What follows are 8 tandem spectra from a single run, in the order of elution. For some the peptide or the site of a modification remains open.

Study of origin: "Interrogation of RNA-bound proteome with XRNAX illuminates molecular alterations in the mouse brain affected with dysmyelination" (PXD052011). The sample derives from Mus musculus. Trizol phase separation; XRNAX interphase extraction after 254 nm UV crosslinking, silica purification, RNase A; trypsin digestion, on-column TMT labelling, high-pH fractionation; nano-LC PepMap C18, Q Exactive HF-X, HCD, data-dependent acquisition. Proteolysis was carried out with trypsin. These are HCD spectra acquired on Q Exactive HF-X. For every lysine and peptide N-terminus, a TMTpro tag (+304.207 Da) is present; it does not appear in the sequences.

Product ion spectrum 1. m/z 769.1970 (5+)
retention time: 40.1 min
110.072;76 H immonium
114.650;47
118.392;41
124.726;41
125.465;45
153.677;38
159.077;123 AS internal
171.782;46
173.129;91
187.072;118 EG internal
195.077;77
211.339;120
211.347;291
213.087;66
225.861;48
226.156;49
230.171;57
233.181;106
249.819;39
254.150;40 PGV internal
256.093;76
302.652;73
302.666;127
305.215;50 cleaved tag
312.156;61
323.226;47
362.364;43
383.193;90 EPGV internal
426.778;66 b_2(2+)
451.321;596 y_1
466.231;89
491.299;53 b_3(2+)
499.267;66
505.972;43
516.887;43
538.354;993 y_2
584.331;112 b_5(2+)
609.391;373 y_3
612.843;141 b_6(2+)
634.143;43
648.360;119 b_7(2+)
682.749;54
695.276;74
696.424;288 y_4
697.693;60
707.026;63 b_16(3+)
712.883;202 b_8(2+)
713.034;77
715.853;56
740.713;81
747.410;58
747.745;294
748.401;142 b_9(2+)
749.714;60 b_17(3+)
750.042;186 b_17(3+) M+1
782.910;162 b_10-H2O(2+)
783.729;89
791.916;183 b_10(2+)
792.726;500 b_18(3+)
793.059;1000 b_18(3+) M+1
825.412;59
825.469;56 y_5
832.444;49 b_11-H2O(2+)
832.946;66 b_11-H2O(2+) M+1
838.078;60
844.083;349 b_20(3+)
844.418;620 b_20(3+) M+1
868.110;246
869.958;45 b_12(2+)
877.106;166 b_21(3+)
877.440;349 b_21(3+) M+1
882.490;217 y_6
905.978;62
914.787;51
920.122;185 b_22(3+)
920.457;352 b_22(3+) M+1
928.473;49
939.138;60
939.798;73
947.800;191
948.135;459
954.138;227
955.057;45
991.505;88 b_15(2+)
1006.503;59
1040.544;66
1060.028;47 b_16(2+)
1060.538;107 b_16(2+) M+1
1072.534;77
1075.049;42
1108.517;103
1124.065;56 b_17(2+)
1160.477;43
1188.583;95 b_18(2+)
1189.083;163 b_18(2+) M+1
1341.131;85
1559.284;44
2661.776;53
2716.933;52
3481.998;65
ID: KDEGEGAEASVGAGDHQEPGVETVGESASK with an M+2 precursor
ID confidence: 99%
Formula: C142[13C]21H262N38[15N]6O61
Intensity explained: 64%
Precursor neutral mass: 3840.949 Da (M+2 peak)
Order not shown by the fragments: K1-D2, G4-E5, V11-G12, A13-D15, P19-G20, T23-V24

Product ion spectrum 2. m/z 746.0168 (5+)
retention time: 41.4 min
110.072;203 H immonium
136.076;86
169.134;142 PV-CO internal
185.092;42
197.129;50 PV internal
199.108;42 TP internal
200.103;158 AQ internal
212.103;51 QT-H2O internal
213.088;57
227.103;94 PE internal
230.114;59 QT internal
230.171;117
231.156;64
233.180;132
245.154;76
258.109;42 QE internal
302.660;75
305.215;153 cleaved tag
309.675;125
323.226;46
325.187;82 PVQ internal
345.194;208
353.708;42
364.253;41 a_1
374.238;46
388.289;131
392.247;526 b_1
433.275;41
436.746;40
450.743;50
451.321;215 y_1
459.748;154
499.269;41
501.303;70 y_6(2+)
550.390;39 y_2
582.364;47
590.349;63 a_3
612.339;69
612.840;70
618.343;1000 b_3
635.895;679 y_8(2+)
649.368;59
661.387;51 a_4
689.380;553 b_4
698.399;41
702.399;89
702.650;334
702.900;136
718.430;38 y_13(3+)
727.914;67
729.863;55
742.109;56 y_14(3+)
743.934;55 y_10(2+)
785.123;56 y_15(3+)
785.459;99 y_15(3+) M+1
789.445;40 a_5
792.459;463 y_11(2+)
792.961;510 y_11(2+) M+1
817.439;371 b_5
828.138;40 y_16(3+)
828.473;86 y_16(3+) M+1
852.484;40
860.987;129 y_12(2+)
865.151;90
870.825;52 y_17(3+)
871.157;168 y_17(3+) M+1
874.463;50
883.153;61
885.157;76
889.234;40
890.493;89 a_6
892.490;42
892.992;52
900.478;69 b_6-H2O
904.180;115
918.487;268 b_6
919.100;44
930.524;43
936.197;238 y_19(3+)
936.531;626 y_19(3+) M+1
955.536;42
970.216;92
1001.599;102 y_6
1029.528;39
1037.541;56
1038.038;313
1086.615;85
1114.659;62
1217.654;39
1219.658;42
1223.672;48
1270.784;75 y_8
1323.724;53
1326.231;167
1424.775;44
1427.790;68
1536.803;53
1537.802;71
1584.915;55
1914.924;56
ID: SPEAQTPVQEEAKHPTDIRPPEQVK with an M+2 precursor
ID confidence: 70%
Also possible: SPEAQTPVQ[Deamidated]EEAKHPTDIRPPEQVK with an M+1 precursor (30%)
Either deamidation, or the instrument picked a heavier isotope.
Precursor neutral mass: 3725.048 Da (M+2 peak)

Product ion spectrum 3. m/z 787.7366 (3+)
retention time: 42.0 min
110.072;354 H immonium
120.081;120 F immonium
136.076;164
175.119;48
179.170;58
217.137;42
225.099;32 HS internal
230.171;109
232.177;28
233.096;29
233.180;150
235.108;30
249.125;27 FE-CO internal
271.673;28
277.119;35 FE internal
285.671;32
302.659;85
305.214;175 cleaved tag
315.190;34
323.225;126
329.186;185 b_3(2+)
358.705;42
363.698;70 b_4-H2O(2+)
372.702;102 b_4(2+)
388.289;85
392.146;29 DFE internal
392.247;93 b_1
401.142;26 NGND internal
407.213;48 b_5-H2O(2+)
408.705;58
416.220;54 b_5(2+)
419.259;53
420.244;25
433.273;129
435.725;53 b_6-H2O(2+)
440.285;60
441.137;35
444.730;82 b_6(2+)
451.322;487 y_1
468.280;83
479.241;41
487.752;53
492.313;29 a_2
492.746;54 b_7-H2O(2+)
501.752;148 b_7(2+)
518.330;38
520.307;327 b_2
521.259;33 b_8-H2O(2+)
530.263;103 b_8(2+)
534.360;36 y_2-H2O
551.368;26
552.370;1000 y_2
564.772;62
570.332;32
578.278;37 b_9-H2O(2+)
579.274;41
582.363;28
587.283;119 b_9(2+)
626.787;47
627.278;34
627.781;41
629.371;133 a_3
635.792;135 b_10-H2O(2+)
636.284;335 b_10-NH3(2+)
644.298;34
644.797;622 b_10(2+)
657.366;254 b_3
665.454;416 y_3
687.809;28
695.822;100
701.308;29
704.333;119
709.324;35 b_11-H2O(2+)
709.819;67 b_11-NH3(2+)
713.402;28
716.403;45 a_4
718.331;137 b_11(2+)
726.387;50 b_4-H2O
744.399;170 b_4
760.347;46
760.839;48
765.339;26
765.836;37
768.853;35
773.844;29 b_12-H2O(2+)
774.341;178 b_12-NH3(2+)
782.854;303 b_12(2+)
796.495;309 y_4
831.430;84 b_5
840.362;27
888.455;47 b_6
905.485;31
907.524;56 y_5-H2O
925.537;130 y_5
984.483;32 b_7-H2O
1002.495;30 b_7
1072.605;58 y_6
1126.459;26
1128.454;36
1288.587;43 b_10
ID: SQHSSGNGNDFEMITK with an M+1 precursor
ID confidence: 99%
Formula: C87[13C]14H160N24[15N]4O34S
Intensity explained: 74%
Precursor neutral mass: 2360.188 Da (M+1 peak)
Order not shown by the fragments: none

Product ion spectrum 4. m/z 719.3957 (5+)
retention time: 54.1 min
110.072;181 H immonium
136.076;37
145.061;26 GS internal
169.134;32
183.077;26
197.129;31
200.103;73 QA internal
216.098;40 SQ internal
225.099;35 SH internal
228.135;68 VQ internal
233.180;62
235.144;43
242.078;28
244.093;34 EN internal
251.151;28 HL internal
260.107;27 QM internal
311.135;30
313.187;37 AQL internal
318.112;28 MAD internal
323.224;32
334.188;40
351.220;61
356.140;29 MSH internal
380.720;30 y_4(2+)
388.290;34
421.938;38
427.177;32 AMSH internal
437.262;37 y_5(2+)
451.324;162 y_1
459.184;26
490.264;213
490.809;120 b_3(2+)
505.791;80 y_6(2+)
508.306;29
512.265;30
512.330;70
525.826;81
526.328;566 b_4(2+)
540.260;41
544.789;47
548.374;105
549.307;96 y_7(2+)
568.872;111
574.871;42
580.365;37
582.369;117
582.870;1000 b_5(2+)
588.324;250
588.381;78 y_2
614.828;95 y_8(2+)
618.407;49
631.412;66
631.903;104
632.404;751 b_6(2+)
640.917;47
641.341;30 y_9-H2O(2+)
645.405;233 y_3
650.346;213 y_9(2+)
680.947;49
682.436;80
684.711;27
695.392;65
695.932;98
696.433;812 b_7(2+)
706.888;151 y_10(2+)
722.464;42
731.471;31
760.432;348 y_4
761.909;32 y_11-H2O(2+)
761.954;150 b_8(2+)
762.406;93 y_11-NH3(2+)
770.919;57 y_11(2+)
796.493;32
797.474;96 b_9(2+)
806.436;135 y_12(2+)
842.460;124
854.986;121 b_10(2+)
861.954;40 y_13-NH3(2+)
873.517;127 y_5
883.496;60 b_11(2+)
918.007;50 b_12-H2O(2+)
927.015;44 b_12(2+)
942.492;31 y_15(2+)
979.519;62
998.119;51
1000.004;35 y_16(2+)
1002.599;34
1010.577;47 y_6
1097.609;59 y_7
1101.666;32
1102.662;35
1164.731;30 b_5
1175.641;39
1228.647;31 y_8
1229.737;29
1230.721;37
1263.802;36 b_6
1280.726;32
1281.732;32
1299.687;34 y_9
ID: KENALVQMADGSQAQLAMSHLN[Deamidated]GHK with an M+1 precursor
ID confidence: 90%
Formula: C135[13C]21H258N38[15N]6O47S2
Intensity explained: 70%
Precursor neutral mass: 3591.942 Da (M+1 peak)
Order not shown by the fragments: K1-N3

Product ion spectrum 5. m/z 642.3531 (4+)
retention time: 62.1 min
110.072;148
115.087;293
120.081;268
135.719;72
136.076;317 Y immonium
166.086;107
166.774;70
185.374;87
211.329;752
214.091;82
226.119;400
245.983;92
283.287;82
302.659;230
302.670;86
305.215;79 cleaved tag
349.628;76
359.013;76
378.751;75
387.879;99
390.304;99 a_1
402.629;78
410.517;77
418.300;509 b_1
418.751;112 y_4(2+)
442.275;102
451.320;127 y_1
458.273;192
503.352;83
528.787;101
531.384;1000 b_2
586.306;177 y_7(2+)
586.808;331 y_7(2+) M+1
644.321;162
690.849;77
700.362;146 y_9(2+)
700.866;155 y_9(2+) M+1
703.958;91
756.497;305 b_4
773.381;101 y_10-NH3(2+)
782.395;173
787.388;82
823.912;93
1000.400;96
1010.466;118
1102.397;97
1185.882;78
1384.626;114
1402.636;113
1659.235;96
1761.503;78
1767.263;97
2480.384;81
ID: LLPQVM[Oxidation]YLDGYDRDNK with an M+2 precursor
ID confidence: 90%
Formula: C102[13C]14H184N24[15N]4O34S
Intensity explained: 39%
Precursor neutral mass: 2565.383 Da (M+2 peak)
Order not shown by the fragments: P3-Q4, V5-Y7, L8-D9, G10-D12, R13-N15

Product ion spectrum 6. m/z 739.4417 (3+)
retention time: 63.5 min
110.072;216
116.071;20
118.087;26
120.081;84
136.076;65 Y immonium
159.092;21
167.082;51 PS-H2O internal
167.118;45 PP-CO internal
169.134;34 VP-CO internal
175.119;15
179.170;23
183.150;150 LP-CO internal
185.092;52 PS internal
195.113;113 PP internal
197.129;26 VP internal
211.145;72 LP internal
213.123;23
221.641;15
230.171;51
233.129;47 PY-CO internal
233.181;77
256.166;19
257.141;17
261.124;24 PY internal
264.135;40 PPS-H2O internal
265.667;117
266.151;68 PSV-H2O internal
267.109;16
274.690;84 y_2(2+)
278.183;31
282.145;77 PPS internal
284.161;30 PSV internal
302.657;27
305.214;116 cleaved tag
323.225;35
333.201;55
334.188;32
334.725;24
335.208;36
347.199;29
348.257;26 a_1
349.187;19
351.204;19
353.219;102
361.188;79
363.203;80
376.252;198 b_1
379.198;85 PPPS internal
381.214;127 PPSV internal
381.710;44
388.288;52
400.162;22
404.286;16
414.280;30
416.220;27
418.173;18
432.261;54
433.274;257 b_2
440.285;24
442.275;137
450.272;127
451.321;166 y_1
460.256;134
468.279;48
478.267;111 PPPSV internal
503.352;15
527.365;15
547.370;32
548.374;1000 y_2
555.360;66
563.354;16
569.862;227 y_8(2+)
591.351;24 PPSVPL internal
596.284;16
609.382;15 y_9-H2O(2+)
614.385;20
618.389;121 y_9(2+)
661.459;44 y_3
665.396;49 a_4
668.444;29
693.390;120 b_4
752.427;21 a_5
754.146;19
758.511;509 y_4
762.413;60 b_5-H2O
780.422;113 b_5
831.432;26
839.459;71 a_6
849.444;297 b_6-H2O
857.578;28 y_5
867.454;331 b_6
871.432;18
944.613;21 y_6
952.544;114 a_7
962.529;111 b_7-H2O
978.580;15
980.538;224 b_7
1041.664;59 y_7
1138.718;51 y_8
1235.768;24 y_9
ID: AGPYSSLPPPSVPLPK with an M+1 precursor
ID confidence: 99%
Formula: C92[13C]14H169N19[15N]4O27
Intensity explained: 71%
Precursor neutral mass: 2215.303 Da (M+1 peak)
Order not shown by the fragments: P3-Y4

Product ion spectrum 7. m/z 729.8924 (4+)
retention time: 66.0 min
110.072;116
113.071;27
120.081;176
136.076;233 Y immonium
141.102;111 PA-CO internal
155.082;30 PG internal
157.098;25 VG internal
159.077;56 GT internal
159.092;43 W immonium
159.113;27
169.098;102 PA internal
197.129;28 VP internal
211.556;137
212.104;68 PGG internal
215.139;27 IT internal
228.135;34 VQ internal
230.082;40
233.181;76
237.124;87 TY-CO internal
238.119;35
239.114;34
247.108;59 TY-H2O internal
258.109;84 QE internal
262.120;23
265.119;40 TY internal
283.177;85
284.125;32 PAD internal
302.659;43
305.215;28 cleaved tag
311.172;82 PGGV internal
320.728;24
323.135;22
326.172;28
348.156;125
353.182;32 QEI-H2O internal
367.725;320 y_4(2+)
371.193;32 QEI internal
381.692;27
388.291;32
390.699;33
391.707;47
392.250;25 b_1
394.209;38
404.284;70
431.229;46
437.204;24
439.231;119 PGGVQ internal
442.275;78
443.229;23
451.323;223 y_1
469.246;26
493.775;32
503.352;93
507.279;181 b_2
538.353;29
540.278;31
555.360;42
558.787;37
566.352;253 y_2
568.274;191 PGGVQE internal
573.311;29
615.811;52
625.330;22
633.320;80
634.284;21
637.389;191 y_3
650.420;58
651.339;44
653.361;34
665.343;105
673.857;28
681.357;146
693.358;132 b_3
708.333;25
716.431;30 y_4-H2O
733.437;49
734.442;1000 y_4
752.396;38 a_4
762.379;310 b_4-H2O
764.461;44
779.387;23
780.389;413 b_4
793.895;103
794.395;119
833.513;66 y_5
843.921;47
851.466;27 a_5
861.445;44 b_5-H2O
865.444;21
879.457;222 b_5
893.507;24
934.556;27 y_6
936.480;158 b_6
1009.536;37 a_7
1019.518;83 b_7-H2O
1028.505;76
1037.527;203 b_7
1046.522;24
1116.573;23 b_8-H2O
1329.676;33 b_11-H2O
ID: SDWSVGTPGGVQEITYTVPADK with an M+1 precursor
ID confidence: 98%
Formula: C118[13C]14H205N27[15N]4O42
Intensity explained: 66%
Precursor neutral mass: 2915.540 Da (M+1 peak)
Order not shown by the fragments: P8-Y16

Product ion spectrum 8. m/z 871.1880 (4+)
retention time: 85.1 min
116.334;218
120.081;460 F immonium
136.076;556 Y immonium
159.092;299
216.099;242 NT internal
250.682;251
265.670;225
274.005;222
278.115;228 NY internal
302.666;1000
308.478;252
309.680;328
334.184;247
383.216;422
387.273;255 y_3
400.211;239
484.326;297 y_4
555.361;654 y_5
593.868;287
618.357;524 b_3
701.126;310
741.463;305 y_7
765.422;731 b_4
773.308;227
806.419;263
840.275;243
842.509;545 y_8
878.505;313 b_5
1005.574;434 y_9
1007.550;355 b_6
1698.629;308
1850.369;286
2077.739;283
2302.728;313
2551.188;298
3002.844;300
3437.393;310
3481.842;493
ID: NQAFIEMNTEEAANTMVNYYTSVAPVLR with an M+1 precursor
ID confidence: 85%
Formula: C146[13C]7H239N37[15N]2O49S2
Intensity explained: 44%
Precursor neutral mass: 3480.723 Da (M+1 peak)
Order not shown by the fragments: N1-A3, M7-Y19, S22-V23, V26-R28